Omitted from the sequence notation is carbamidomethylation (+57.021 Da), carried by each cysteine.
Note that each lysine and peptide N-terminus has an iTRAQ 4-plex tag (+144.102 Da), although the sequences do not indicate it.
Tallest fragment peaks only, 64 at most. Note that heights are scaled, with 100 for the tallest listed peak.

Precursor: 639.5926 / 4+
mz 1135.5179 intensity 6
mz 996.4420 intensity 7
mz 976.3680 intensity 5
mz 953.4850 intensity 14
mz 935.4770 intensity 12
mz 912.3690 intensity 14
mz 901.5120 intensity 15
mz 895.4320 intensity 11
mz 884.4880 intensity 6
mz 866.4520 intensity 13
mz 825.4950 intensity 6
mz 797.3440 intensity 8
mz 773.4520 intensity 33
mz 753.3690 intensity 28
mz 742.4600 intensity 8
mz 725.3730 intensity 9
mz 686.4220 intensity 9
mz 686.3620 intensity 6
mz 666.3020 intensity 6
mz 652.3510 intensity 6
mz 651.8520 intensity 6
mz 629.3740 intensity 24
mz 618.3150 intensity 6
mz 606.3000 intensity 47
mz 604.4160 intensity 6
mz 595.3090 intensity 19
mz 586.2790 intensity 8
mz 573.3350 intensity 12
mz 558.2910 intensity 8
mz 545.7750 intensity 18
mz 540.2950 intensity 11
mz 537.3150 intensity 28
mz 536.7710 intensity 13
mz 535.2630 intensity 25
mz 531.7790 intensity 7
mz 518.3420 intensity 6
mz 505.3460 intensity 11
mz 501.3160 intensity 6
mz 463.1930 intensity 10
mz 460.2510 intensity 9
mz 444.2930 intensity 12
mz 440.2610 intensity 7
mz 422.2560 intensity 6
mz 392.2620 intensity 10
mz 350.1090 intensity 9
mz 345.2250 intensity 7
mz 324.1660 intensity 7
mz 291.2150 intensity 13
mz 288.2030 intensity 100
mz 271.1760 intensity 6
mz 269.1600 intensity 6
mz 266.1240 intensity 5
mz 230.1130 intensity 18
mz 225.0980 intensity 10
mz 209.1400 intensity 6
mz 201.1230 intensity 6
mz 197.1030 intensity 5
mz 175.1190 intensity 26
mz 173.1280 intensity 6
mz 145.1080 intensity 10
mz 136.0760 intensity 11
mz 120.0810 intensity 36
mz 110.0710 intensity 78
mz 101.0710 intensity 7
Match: FENAFLSHVISQHQSLLGN(deam)IR
Probability: 0.99
Calculated monoisotopic mass: 2554.3414 Da
Bonds covered: 15 of 20
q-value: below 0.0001
Protein's organism: Mus musculus
Measured neutral mass: 2554.341 Da
Order taken from the database: F1-N3, S11-H13, G18-N19
Peak annotations: y1 = 175.1190 | y2 = 288.2030 | y4 = 460.2510 | y5 = 573.3350 | y6 = 686.4220 | y7 = 773.4520 | y8 = 901.5120 | b3 = 535.2630 | b4 = 606.3000 | b5 = 753.3690 | b6 = 866.4520 | b7 = 953.4850 | b8^2 = 545.7750 | b9^2 = 595.3090 | b10^2 = 651.8520 | b15^2 = 935.4770 | y2-NH3 = 271.1760 | y8-NH3 = 884.4880 | b8-H2O^2 = 536.7710 | b11-H2O^2 = 686.3620 | a5 = 725.3730 | internal-LS-CO = 173.1280 | internal-SH-CO = 197.1030 | internal-LS = 201.1230 | internal-SH = 225.0980 | internal-QH = 266.1240 | internal-SHV = 324.1660 | immonium Q = 101.0710 | immonium H = 110.0710 | immonium F = 120.0810 | tag ion = 145.1080 | b10^2+i = 652.3510

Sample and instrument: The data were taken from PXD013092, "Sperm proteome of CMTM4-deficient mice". Derived from Mus musculus. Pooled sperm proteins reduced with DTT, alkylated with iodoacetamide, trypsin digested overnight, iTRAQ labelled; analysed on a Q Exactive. Proteolysis: trypsin. Instrument | Q Exactive.